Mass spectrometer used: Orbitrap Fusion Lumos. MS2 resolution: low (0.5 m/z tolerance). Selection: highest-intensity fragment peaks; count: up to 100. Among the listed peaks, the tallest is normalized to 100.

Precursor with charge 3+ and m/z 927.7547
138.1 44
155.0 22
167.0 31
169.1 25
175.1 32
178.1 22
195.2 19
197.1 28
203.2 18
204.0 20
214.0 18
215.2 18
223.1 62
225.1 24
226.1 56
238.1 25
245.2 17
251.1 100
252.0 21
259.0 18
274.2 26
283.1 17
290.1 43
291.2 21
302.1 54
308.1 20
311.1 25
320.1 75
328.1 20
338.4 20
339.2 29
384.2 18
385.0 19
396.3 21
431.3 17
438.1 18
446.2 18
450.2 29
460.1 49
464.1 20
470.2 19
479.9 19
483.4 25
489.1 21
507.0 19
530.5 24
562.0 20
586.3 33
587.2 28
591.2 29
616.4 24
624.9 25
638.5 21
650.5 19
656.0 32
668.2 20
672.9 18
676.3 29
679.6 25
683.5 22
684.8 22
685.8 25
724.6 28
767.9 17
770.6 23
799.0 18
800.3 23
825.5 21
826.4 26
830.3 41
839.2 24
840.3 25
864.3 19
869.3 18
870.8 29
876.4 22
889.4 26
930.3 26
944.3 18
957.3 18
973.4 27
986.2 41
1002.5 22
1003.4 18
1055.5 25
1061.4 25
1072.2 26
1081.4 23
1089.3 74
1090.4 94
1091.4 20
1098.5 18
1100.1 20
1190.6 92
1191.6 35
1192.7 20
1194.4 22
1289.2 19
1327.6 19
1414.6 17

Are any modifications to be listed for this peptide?
Yes. Modification list: phosphorylation on S3.

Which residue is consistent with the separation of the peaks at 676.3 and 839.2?
For a gap of 162.9, the match is tyrosine (Y), with residue mass 163.1.

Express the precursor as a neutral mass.
Using (m/z − 1.00728) × 3, the mass is 2780.242 Da.

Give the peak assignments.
[(175.1, "y1"), (223.1, "a2"), (251.1, "b2"), (274.2, "y2"), (320.1, "b3-H3PO4"), (460.1, "y4"), (586.3, "b5"), (676.3, "y6"), (826.4, "b8-H3PO4"), (839.2, "y7"), (986.2, "y18^2+"), (1002.5, "y8"), (1061.4, "b10-NH3"), (1089.3, "y9"), (1098.5, "y20^2+"), (1190.6, "y10"), (1191.6, "y10 iso1"), (1327.6, "y11"), (1414.6, "y12")]

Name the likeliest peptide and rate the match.
HLS[+79.9663]PAPQLGPSSDSHTSYYSESVVR [0.98]

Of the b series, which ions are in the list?
b2 and b5.

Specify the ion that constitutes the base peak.
The signal at m/z 251.1 is annotated b2: the first 2 residues (HL), charge 1+.